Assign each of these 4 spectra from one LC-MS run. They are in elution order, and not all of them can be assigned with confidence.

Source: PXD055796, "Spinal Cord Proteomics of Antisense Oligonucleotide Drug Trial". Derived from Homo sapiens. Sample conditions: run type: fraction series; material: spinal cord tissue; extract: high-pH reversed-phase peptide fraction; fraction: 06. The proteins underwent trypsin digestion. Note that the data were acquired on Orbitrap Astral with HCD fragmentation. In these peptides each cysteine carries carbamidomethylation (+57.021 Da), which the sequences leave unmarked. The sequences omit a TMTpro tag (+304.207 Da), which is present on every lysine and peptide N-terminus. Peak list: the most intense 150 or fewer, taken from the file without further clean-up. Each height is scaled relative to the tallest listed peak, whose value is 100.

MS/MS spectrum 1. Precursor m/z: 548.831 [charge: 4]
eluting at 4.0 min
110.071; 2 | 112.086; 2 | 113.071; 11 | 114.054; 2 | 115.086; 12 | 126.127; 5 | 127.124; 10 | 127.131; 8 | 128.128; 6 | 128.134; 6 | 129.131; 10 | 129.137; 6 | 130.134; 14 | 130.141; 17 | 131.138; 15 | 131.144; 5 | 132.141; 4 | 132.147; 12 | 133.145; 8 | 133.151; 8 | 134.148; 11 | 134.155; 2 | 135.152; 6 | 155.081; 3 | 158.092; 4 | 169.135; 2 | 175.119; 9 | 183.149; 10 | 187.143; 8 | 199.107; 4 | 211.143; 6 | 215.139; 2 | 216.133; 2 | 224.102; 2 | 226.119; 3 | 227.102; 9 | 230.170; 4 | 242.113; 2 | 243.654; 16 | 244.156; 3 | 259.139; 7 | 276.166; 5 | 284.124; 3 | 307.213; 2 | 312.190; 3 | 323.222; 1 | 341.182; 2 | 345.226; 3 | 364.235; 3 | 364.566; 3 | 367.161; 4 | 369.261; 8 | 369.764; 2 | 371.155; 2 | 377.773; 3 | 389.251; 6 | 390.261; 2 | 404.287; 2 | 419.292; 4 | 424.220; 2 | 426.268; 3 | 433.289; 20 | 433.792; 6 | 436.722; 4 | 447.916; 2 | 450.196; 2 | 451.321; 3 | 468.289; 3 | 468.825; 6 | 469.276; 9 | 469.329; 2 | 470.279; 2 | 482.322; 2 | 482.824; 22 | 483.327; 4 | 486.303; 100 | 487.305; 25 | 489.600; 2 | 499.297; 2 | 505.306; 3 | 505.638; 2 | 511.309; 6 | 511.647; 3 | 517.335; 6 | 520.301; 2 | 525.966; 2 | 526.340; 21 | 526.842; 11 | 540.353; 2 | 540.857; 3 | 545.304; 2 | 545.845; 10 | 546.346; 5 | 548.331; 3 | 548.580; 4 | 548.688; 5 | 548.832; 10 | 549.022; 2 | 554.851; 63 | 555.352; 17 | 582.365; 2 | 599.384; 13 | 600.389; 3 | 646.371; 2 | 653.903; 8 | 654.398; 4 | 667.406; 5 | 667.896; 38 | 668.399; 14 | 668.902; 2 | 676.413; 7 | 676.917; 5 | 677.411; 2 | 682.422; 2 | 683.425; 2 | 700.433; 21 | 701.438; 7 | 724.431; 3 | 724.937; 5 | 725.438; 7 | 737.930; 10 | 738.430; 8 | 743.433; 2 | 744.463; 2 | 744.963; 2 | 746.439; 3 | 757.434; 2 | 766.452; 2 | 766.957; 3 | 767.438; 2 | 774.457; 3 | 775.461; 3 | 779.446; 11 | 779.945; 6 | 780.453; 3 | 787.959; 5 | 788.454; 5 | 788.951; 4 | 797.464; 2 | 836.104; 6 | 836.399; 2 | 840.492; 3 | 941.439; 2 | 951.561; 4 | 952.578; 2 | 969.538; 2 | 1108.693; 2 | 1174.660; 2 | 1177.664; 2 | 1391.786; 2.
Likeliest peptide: KQVSGPERTIPITR isolated at M+2
Estimated confidence: highly likely
Fragment annotation: 486.30 = y4 | 554.85 = b5 2+ | 667.90 = b7 2+ | 487.31 = y4 isotope | 482.82 = b3 2+ | 526.34 = b4 2+ | 700.43 = y6 | 433.29 = b2 2+ | 130.14 = tag reporter | 555.35 = b5 2+ isotope | 243.65 = y4 2+ | 131.14 = tag reporter | 130.13 = tag reporter | 668.40 = b7 2+ isotope | 599.38 = y5 | 132.15 = tag reporter | 526.84 = b4 2+ isotope | 134.15 = tag reporter | 183.15 = int IP-CO | 548.83 = p 4+ 2nd isotope | 129.13 = tag reporter | 127.12 = tag reporter | 545.85 = b5-H2O 2+ | 469.28 = y4-NH3 | 175.12 = y1 | 227.10 = int PE | 133.15 = tag reporter | 369.26 = b1 2+ | 133.15 = tag reporter | 127.13 = tag reporter | 187.14 = int TI-CO | 259.14 = y2-NH3 | 701.44 = y6 isotope | 389.25 = y3 | 128.13 = tag reporter | 433.79 = b2 2+ isotope | 211.14 = int IP | 129.14 = tag reporter | 128.13 = tag reporter | 517.34 = b4-H2O 2+ | 135.15 = tag reporter | 131.14 = tag reporter | 126.13 = tag reporter | 788.45 = b9-NH3 2+ isotope | 276.17 = y2 | 546.35 = b5-H2O 2+ isotope | 787.96 = b9-NH3 2+ | 158.09 = y1-NH3 | 788.95 = b9-NH3 2+ 2nd isotope | 132.14 = tag reporter | 548.58 = p 4+ isotope | 199.11 = int PE-CO | 483.33 = b3 2+ isotope | 468.29 = y4-H2O | 155.08 = int GP | 312.19 = int TIP | 284.12 = int GPE | 244.16 = y4 2+ isotope | 548.33 = p 4+ | 600.39 = y5 isotope | 134.16 = tag reporter | 1108.69 = b5 | 369.76 = b1 2+ isotope | 215.14 = int TI | 341.18 = int VSGP | 242.11 = int SGP | 668.90 = b7 2+ 2nd isotope | 682.42 = y6-H2O | 224.10 = int SGP-H2O | 371.16 = int SGPE | 112.09 = immonium R-NH3 | 470.28 = y4-NH3 isotope | 683.43 = y6-H2O isotope

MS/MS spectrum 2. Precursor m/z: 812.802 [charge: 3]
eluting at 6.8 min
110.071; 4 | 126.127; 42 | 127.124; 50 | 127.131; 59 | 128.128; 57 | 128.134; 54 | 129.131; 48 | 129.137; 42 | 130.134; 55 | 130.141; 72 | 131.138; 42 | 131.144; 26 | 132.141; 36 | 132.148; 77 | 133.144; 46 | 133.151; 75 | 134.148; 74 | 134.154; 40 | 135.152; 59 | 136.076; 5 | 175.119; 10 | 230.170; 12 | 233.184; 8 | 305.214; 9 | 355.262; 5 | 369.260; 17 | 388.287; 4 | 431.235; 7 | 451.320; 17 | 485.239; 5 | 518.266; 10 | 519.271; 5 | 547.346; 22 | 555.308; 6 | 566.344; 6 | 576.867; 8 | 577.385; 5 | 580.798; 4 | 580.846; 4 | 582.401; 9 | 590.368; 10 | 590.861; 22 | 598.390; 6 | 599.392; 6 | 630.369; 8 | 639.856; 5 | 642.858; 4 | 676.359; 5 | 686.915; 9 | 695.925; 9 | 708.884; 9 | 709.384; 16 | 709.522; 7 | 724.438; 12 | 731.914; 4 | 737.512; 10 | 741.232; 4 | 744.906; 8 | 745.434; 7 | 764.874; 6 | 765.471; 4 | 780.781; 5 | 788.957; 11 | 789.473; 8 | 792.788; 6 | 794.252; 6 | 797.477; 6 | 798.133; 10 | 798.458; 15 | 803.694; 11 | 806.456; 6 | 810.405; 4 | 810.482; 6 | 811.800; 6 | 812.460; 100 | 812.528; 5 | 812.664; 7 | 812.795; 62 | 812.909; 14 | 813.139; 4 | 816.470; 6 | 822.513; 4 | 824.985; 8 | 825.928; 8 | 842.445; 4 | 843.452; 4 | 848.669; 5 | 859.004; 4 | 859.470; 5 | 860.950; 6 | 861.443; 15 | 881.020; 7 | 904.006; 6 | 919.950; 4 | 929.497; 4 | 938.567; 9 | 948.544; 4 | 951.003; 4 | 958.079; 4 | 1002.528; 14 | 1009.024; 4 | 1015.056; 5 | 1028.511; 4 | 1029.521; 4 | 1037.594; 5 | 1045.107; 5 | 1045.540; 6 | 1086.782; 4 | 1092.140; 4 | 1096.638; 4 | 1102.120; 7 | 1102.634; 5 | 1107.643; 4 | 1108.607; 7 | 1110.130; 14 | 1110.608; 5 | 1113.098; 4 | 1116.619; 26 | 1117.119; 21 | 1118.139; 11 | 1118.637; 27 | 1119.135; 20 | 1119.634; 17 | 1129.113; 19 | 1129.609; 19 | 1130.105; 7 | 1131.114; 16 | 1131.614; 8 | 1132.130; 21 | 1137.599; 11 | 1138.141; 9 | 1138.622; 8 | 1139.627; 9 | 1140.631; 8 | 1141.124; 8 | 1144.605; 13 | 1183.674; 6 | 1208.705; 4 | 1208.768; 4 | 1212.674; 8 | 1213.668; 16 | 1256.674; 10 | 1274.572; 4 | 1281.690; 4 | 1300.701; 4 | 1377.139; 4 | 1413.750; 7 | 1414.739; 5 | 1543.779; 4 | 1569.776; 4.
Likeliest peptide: KLENSPLGEALRSGQAR isolated at M+2
Estimated confidence: more likely than not
Also possible: KLENSPLGEALRSGQ[+0.9840]AR isolated at M+1 (less likely)
The 1 Da shift has two readings: isotope or deamidation.
Fragment annotation (top candidate): 132.15 = tag reporter | 133.15 = tag reporter | 134.15 = tag reporter | 130.14 = tag reporter | 127.13 = tag reporter | 135.15 = tag reporter | 128.13 = tag reporter | 130.13 = tag reporter | 128.13 = tag reporter | 127.12 = tag reporter | 129.13 = tag reporter | 133.14 = tag reporter | 131.14 = tag reporter | 126.13 = tag reporter | 129.14 = tag reporter | 134.15 = tag reporter | 132.14 = tag reporter | 131.14 = tag reporter | 547.35 = b4 2+ | 590.86 = b5 2+ | 369.26 = b1 2+ | 724.44 = b8 2+ | 788.96 = b9 2+ | 175.12 = y1 | 518.27 = y5 | 737.51 = b1 | 305.21 = intact tag | 1139.63 = y11-H2O | 695.93 = b7 2+ | 1140.63 = y11-H2O isotope | 709.52 = a1 | 881.02 = b11 2+ | 431.24 = y4 | 806.46 = p-NH3 3+ | 519.27 = y5 isotope

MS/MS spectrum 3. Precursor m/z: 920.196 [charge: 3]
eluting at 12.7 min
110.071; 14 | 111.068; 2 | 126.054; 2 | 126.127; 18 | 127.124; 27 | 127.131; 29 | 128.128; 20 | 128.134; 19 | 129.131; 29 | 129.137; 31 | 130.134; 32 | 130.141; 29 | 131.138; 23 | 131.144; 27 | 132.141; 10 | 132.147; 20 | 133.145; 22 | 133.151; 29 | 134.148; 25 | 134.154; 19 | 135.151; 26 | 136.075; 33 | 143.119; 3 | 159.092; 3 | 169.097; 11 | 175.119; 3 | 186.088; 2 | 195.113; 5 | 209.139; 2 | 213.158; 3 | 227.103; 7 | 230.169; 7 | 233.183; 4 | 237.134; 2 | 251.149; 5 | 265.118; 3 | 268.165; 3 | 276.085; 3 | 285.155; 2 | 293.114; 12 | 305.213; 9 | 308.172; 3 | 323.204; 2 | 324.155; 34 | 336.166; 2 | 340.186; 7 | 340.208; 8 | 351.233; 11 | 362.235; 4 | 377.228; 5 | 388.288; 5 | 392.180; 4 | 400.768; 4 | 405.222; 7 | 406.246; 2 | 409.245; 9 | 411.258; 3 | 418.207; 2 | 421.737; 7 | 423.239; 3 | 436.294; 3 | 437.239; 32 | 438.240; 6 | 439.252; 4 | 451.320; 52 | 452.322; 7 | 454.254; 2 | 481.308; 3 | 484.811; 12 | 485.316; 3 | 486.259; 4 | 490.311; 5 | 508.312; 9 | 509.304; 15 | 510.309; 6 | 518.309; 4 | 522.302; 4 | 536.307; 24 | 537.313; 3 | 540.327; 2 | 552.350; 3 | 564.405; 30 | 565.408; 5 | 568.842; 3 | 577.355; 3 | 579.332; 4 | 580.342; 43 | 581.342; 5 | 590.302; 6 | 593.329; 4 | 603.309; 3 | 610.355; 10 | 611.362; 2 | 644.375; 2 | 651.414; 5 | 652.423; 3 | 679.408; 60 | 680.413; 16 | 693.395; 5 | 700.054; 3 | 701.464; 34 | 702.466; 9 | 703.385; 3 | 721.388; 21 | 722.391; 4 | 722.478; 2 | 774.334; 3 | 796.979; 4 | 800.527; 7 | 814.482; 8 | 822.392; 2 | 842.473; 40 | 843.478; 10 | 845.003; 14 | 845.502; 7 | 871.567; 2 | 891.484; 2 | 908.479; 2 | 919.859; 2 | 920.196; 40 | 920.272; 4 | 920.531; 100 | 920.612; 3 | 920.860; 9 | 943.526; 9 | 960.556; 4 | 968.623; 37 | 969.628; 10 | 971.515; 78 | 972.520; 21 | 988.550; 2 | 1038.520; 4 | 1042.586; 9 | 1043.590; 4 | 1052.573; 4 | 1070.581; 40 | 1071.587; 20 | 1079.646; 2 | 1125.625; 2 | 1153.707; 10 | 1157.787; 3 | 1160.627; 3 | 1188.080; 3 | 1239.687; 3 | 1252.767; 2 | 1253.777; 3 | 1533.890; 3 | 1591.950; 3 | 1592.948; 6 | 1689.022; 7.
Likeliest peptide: GFAVYEVPPELVGQPAVHLK
Estimated confidence: almost certain
Termini: one end was not made by the enzyme
Fragment annotation: 920.53 = p 3+ isotope | 971.52 = b6 | 679.41 = b4 | 451.32 = y1 | 580.34 = b3 | 842.47 = b5 | 1070.58 = b7 | 920.20 = p 3+ | 968.62 = y6 | 324.16 = int PPE | 701.46 = y3 | 136.08 = immonium Y | 130.13 = tag reporter | 437.24 = int PPEL | 129.14 = tag reporter | 564.41 = y2 | 127.13 = tag reporter | 133.15 = tag reporter | 129.13 = tag reporter | 130.14 = tag reporter | 127.12 = tag reporter | 131.14 = tag reporter | 135.15 = tag reporter | 134.15 = tag reporter | 536.31 = int PPELV | 131.14 = tag reporter | 133.15 = tag reporter | 972.52 = b6 isotope | 1071.59 = b7 isotope | 128.13 = tag reporter | 132.15 = tag reporter | 134.15 = tag reporter | 128.13 = tag reporter | 126.13 = tag reporter | 680.41 = b4 isotope | 509.30 = b2 | 845.00 = y13 2+ | 110.07 = immonium H | 293.11 = int YE | 484.81 = y6 2+ | 351.23 = y3 2+ | 169.10 = int PA | 132.14 = tag reporter | 1153.71 = y8 | 843.48 = b5 isotope | 969.63 = y6 isotope | 943.53 = a6 | 305.21 = intact tag | 920.86 = p 3+ 2nd isotope | 702.47 = y3 isotope | 1042.59 = a7 | 814.48 = a5 | 452.32 = y1 isotope | 845.50 = y13 2+ isotope | 405.22 = int PAVH | 227.10 = int PE | 340.19 = int PEL | 800.53 = y4 | 438.24 = int PPEL isotope | 1592.95 = y12 isotope | 510.31 = b2 isotope | 581.34 = b3 isotope | 251.15 = int HL | 651.41 = a4 | 195.11 = int PP | 565.41 = y2 isotope | 362.24 = b1 | 1043.59 = a7 isotope | 439.25 = int PELV | 518.31 = int PAVHL | 1052.57 = b7-H2O | 593.33 = int PPELVG | 400.77 = y4 2+ | 392.18 = int VYE | 485.32 = y6 2+ isotope | 1253.78 = y9 isotope | 1591.95 = y12 | 268.17 = int PAV | 577.36 = y8 2+ | 552.35 = a3 | 568.84 = y8-NH3 2+ | 481.31 = a2 | 265.12 = int YE-CO | 652.42 = a4 isotope | 308.17 = int AVH | 213.16 = int LV | 537.31 = int PPELV isotope | 540.33 = y7-NH3 2+ | 1079.65 = y7-NH3 | 1252.77 = y9 | 237.13 = int VH | 209.14 = int VH-CO | 285.16 = int VGQ | 871.57 = y5 | 186.09 = int GQ

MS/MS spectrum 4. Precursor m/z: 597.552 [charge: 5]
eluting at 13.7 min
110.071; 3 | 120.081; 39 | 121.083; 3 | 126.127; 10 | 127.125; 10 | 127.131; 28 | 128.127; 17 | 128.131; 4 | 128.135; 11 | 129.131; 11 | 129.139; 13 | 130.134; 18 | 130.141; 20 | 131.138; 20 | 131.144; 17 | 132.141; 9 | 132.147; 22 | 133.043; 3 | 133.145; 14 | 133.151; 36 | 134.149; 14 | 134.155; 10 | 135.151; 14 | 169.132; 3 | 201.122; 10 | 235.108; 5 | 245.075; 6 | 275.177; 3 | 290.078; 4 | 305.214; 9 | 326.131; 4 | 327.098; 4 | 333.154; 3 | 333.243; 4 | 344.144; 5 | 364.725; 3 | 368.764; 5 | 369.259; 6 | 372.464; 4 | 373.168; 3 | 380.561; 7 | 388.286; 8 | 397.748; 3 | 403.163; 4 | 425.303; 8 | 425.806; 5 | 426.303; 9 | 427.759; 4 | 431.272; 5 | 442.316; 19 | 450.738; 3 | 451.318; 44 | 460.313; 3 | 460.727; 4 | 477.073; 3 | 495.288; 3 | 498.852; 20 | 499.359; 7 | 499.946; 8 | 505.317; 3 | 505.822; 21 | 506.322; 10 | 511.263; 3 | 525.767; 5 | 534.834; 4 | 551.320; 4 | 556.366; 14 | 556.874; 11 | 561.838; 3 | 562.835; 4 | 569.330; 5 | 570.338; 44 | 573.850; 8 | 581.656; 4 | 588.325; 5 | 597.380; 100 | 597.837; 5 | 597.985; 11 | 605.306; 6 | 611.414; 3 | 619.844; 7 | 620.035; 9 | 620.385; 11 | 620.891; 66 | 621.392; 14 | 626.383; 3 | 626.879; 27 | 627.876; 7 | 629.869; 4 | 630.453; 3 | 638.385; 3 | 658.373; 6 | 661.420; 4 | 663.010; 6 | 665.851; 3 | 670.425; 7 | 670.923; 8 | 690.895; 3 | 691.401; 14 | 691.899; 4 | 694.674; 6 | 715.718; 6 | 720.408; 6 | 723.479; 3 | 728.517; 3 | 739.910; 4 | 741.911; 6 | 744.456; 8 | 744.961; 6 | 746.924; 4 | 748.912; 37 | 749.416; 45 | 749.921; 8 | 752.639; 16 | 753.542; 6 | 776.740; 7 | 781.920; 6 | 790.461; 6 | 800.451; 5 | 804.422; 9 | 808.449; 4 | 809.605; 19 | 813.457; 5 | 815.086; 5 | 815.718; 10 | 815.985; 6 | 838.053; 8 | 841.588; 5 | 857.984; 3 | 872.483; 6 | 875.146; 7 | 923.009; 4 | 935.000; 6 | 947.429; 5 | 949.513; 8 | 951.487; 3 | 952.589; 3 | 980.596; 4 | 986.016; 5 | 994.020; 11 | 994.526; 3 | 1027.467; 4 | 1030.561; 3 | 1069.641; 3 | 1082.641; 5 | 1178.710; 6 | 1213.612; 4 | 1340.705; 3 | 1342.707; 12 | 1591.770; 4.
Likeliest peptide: KLCELEDFVEDLKK isolated at M+1
Estimated confidence: almost certain
Fragment annotation: 620.89 = y5 2+ | 749.42 = y13 3+ | 570.34 = b4 2+ | 451.32 = y1 | 120.08 = immonium F | 748.91 = b7 2+ | 133.15 = tag reporter | 127.13 = tag reporter | 626.88 = b5 2+ | 132.15 = tag reporter | 505.82 = b3 2+ | 130.14 = tag reporter | 131.14 = tag reporter | 498.85 = y3 2+ | 442.32 = y2 2+ | 130.13 = tag reporter | 131.14 = tag reporter | 128.13 = tag reporter | 134.15 = tag reporter | 621.39 = y5 2+ isotope | 556.37 = y4 2+ | 691.40 = b6 2+ | 135.15 = tag reporter | 133.15 = tag reporter | 129.14 = tag reporter | 129.13 = tag reporter | 128.14 = tag reporter | 994.02 = b11 2+ | 506.32 = b3 2+ isotope | 126.13 = tag reporter | 134.16 = tag reporter | 127.13 = tag reporter | 305.21 = intact tag | 132.14 = tag reporter | 670.92 = y6 2+ isotope | 499.36 = y3 2+ isotope | 670.43 = y6 2+ | 369.26 = b1 2+ | 658.37 = y11 3+ | 245.08 = int ED | 790.46 = int EDLK | 344.14 = int VED | 813.46 = b8-H2O 2+ | 403.16 = int LCE | 661.42 = y6-H2O 2+ | 290.08 = int CE | 326.13 = int VED-H2O | 128.13 = tag reporter | 691.90 = b6 2+ isotope | 739.91 = b7-H2O 2+ | 994.53 = b11 2+ isotope | 121.08 = immonium F isotope | 133.04 = immonium C(cam)